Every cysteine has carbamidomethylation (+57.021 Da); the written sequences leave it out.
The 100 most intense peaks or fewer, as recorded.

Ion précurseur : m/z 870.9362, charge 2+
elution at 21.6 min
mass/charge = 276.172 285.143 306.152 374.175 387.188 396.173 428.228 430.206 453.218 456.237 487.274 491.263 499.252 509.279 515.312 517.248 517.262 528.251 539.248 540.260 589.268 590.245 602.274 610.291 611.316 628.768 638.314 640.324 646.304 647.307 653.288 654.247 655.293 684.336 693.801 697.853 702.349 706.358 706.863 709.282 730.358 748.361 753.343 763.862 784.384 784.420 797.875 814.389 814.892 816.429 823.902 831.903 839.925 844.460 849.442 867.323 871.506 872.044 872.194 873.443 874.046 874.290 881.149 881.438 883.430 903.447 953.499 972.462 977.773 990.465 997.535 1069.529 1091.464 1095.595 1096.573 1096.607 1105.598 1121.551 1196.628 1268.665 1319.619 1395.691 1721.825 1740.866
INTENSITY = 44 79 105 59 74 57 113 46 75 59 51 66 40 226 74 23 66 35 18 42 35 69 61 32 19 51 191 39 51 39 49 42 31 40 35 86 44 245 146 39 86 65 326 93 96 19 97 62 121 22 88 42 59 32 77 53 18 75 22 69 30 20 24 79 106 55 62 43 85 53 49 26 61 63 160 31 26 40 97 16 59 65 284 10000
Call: LTDGSATTLKDESQFK (probable)
PTMs: none; Chemical formula: C74H121N19O29; Calculated monoisotopic mass: 1739.8578 Da; Explained intensity: 77%; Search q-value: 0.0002; From protein: Malate synthase G (glcB, Q57BM8); Taxon: Brucella abortus; Neutral mass: 1739.858 Da
Annotation: 509.28 (y4); 638.31 (y5 +E); 753.34 (y6 +D); 881.44 (y7 +K); 1196.63 (y10 +TTL); 706.36 (y13++ +GSA); 763.86 (y14++ +D); 814.39 (y15++ +T); 387.19 (b4); 646.30 (b7 +SAT); 1319.62 (b13); 797.88 (b15++ +QF); 276.17 (y2-H2O); 491.26 (y4-H2O); 697.85 (y13-NH3++); 1740.87 (precursor); 647.31 (b7 isotope); 706.86 (y13++ isotope); 814.89 (y15++ isotope)

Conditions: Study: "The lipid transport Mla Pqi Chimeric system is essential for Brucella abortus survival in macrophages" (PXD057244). The sample under study is from Brucella abortus. Sample details: material: cell lysate; extract: Strep-tag affinity pull-down of MpcA (MagStrep XT beads). The proteins underwent trypsin digestion. Recorded on timsTOF Pro.